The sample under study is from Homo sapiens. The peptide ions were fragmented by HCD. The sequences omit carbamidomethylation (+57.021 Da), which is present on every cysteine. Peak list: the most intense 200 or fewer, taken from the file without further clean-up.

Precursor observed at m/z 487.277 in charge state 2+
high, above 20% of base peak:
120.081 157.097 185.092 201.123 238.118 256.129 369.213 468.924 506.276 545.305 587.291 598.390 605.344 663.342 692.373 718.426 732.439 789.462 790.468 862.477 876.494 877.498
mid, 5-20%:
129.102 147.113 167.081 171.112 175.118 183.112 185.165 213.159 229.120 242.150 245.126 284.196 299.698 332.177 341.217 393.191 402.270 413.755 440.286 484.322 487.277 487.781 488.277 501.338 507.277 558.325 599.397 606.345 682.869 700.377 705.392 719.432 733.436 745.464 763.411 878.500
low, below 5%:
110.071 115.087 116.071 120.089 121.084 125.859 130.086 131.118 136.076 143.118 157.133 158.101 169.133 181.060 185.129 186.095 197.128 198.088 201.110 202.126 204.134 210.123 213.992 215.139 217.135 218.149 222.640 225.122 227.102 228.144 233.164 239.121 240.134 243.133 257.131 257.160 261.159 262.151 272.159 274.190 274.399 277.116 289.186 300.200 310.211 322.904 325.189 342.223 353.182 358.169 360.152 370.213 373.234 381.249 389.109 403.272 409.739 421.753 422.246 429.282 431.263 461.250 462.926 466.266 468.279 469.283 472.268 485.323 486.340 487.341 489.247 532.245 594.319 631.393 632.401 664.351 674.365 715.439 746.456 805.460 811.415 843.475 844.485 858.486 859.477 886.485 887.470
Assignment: PSALVLMSR - secure, 99%
Chemical formula: C42H76N12O12S | Matched intensity: 51% | Backbone bonds with an ion: 8 of 8 | Source protein: Aurora kinase B (AURKB, Q96GD4)
Peak labels: y1 = 175.118 | y2 = 262.151 | y3 = 393.191 | y4 = 506.276 | y5 = 605.344 | y6 = 718.426 | y7 = 789.462 | y8 = 876.494 | b2 = 185.092 | b3 = 256.129 | b4 = 369.213 | b5 = 468.279 | y2-17 = 245.126 | y4-17 = 489.247 | y8-18 = 858.486 | y8-17 = 859.477 | b2-18 = 167.081 | b3-18 = 238.118 | a2 = 157.097 | a4 = 341.217 | a5 = 440.286 | prec(2+) = 487.277 | internal-AL-28 = 157.133 | internal-AL = 185.129 | internal-LV-28 = 185.165 | internal-LV = 213.159 | internal-SAL = 272.159 | internal-ALV = 284.196 | a2 M+1 = 158.101 | b2 M+1 = 186.095 | b3-18 M+1 = 239.121 | b3 M+1 = 257.131 | a4 M+1 = 342.223 | b4 M+1 = 370.213 | prec(2+) M+1 = 487.781 | y4 M+1 = 507.277 | y5 M+1 = 606.345 | y6 M+1 = 719.432 | y7 M+1 = 790.468 | y8 M+1 = 877.498 | y8 M+2 = 878.500